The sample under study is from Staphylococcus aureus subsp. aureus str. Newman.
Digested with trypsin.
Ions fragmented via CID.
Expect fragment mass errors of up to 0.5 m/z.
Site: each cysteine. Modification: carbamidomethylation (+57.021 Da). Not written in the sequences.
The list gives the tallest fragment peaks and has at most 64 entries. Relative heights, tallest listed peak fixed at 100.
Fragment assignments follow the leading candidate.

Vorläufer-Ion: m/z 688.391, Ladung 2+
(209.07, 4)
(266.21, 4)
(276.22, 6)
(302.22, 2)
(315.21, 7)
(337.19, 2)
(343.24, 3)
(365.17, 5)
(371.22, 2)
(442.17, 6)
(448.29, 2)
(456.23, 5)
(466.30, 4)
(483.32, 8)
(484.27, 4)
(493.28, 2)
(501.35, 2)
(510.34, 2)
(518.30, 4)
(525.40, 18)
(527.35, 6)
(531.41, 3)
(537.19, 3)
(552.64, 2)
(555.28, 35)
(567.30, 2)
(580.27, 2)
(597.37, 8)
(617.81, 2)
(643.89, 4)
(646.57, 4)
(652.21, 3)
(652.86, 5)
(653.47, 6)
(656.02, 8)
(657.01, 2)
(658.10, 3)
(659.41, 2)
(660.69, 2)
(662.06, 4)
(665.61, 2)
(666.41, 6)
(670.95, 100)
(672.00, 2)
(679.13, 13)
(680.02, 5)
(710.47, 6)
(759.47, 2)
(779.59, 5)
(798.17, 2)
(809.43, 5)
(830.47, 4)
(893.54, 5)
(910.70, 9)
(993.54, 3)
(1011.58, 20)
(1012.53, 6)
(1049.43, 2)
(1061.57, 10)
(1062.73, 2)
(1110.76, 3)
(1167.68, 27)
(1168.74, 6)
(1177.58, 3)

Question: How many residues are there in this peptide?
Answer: The peptide is 14 residues long.

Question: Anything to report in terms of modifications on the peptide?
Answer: No modification to report.

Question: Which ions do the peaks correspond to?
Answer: y3 +PAK at 315.21 | y5 +PA at 483.32 | y6 +N at 597.37 | y7 +L at 710.47 | y8 +V at 809.43 | y9 +T at 910.70 | y10 +T at 1011.58 | y11 +V at 1110.76 | y12 +G at 1167.68 | y13(2+) +H at 652.86 | b2 +AH at 209.07 | b3 +G at 266.21 | b4 +V at 365.17 | b6 +TT at 567.30 | b7 +V at 666.41 | b8 +L at 779.59 | b11 +NPA at 1061.57 | y10-H2O at 993.54 | b5-H2O at 448.29 | a4 at 337.19 | precursor-H2O(2+) at 679.13 | y10+i at 1012.53 | b11+i at 1062.73 | y12+i at 1168.74

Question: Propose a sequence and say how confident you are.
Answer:
  AHGVTTVLNPAPAK - 0.99